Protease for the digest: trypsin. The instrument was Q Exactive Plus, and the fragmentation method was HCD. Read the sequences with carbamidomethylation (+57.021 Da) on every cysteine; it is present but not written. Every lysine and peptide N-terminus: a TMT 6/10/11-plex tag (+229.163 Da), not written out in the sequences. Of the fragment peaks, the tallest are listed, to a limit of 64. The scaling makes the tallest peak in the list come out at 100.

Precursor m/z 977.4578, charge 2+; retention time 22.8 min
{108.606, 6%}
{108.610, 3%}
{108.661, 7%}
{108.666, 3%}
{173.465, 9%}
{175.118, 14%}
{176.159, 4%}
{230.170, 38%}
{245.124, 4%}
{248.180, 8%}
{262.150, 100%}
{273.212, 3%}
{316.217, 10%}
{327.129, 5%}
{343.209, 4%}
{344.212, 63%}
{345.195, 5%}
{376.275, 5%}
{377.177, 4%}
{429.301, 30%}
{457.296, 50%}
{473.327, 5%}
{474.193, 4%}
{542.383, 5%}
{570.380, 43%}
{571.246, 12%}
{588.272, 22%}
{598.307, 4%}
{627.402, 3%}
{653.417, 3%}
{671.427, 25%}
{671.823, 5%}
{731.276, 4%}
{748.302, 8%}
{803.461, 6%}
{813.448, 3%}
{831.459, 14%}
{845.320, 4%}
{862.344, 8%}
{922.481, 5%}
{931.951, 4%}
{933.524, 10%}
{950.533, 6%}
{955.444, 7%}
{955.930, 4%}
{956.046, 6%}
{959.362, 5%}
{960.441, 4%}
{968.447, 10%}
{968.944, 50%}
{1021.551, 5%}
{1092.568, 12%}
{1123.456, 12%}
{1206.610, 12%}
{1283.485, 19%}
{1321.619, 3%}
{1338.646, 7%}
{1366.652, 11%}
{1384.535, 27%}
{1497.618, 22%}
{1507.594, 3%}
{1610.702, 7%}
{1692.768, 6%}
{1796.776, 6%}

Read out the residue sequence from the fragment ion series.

Precursor: m/z 977.4578; charge: 2+; neutral mass: 1952.901 Da.

Reading the y ions from the C-terminus, with water plus a proton (19.018) as the start:
y1 175.118: +156.100 = R
y2 262.150: +87.032 = S
y3 377.177: +115.027 = D
y5 588.272: +211.095 = a gap that could be N + P
y6 748.302: +160.030 = C(+57.02)
y7 862.344: +114.042 = N
y9 1123.456: +261.112 = a gap that could be F + N
y10 1283.485: +160.029 = C(+57.02)
y11 1384.535: +101.050 = T
y12 1497.618: +113.083 = L/I
y13 1610.702: +113.084 = L/I
Spacing between the final y ion and MH+: 343.21 = N with the terminal +229.16

Reading from the N-terminal end, the b series starts at a proton (1.007):
b1 344.212: +343.205 = N with the terminal +229.16
b2 457.296: +113.084 = L/I
b3 570.380: +113.084 = L/I
b4 671.427: +101.047 = T
b5 831.459: +160.032 = C(+57.02)
b7 1092.568: +261.109 = a gap that could be F + N
b8 1206.610: +114.042 = N
b9 1366.652: +160.042 = C(+57.02)
b? 1692.768: +326.116 = a mass that would fit Y + Y
Subtracting water and the last b ion from MH+: 243.13 = a gap that could be R + S

Result: NLLTC{261.109}NC{211.095}DSR, incomplete where a mass is shown. I and L are not distinguished.

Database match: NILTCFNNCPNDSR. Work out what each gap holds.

261.109: FN, 261.111 by calculation
211.095: PN, 211.096 by calculation
Total: 1952.904 Da calculated, 1952.901 Da from the precursor.

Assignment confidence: 0.99
Fragment annotation: y1 at 175.118, intact tag at 230.170, y2-NH3 at 245.124, y2 at 262.150, a1 at 316.217, PND internal at 327.129, b1 at 344.212, y3 at 377.177, a2 at 429.301, b2 at 457.296, y4-NH3 at 474.193, a3 at 542.383, b3 at 570.380, y5-NH3 at 571.246, y5 at 588.272, b4-H2O at 653.417, b4 at 671.427, y6-NH3 at 731.276, y6 at 748.302, a5 at 803.461, b5-H2O at 813.448, b5 at 831.459, y7-NH3 at 845.320, y7 at 862.344, y8-NH3 at 959.362, p-H2O^2+ at 968.447, p-NH3^2+ at 968.944, b7 at 1092.568, y9 at 1123.456, b8 at 1206.610, y10 at 1283.485, a9 at 1338.646, b9 at 1366.652, y11 at 1384.535, y12 at 1497.618, y13 at 1610.702, b12 at 1692.768